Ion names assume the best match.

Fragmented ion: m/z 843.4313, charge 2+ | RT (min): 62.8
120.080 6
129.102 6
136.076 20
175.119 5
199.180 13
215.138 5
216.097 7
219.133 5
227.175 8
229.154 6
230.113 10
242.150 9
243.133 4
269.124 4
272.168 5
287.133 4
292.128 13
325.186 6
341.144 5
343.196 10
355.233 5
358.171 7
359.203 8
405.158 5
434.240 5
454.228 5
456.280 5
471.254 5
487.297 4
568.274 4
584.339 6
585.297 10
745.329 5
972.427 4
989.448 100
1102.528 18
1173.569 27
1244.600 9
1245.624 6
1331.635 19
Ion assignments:
immonium F: 120.080
y(1): 175.119
a(2): 199.180
internal QS: 216.097
b(2): 227.175
internal SAA: 230.113
internal LQ: 242.150
internal QSA-H2O: 269.124
y(2): 272.168
internal QSA: 287.133
internal SAAL: 343.196
b(3): 355.233
internal QSAA: 358.171
y(3): 359.203
internal PFC[+57.0215]: 405.158
y(5)-NH3: 568.274
b(6): 584.339
y(5): 585.297
y(6): 745.329
y(8)-NH3: 972.427
y(8): 989.448
y(9): 1102.528
y(10): 1173.569
y(11): 1244.600
y(12): 1331.635
Interpretation: ILQSAALPFC[+57.0215]PESPR 90%
Mods: carbamidomethylation on C10 | Formula: C75H120N20O22S | Theoretical neutral mass: 1684.8607 Da | Mass error: -7.5 ppm | Matched intensity: 75% | From protein: Solute carrier family 2, facilitated glucose transporter member 3 (SLC2A3, P11169) | Species: Homo sapiens | Observed mass: 1684.848 Da

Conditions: The specimen is from Homo sapiens. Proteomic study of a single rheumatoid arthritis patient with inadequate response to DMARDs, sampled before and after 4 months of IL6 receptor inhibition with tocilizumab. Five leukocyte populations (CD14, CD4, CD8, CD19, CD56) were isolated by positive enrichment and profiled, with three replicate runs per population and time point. Recorded for this sample: clinical group: rheumatoid arthritis; material: CD14+ monocytes; treatment: tocilizumab; time: 4 months; method: LC-MS/MS Q Exactive. The peptide ions were fragmented by HCD.